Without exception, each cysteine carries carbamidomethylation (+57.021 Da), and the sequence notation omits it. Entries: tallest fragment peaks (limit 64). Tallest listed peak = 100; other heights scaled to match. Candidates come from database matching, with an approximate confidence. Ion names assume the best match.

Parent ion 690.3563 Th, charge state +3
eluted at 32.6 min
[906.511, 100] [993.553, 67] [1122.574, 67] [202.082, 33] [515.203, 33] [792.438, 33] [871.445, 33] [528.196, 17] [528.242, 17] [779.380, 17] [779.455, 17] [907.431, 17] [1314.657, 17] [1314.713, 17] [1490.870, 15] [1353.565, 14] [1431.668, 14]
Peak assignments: 906.511 (y_9) | 993.553 (y_10) | 1122.574 (y_11) | 202.082 (b_2)
What it could be:
  NSALYLDGLESGAVNGLTFK, 0.60
Measured neutral mass: 2068.047 Da

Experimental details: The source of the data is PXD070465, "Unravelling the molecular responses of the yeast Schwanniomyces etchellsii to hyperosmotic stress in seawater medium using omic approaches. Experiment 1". The digestion used trypsin. Note that the instrument was TripleTOF 6600+.